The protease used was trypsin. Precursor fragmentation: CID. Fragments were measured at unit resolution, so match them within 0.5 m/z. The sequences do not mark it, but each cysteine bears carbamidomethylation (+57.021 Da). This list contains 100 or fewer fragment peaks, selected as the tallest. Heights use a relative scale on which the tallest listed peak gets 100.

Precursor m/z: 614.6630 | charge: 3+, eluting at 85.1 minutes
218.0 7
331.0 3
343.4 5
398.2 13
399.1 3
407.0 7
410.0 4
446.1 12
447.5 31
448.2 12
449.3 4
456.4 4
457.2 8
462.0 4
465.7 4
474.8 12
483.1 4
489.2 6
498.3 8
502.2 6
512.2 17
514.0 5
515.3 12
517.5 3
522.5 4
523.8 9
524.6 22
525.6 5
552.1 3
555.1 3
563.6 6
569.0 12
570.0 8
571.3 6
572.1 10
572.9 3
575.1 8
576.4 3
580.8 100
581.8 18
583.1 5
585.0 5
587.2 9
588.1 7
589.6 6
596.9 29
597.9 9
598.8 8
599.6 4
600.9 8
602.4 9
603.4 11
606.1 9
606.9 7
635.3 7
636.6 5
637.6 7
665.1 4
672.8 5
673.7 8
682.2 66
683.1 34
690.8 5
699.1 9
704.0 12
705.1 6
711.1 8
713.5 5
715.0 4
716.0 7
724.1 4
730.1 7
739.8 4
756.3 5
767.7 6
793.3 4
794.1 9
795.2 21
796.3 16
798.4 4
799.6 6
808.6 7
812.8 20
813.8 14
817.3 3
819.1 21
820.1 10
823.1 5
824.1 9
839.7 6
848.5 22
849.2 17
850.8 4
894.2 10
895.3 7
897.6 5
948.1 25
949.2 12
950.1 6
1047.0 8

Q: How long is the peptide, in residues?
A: Peptide length = 17 residues.

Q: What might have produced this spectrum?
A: VGEVIAILVEDEEDIAK
Posterior probability: 0.99

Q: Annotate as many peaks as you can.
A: 218.0 is y2, 331.0 is y3, 398.2 is b8 2+, 446.1 is y4, 447.5 is b9 2+, 474.8 is y8 2+, 512.2 is b10 2+, 569.0 is b6, 575.1 is y5, 580.8 is y10 2+, 682.2 is b7, 683.1 is b7 13C, 699.1 is b13 2+, 704.0 is y6, 705.1 is y6 13C, 795.2 is b8, 812.8 is b15 2+, 819.1 is y7, 820.1 is y7 13C, 848.5 is b16 2+, 894.2 is b9, 895.3 is b9 13C, 948.1 is y8, 949.2 is y8 13C

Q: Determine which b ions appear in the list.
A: b6, b7, b8, b9, b10, b13, b15 and b16.

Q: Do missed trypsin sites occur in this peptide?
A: None were missed.

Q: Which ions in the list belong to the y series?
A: y2, y3, y4, y5, y6, y7, y8 and y10.

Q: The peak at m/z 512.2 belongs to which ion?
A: m/z 512.2 is identified as b10 2+, representing the first 10 residues (VGEVIAILVE), charge 2+.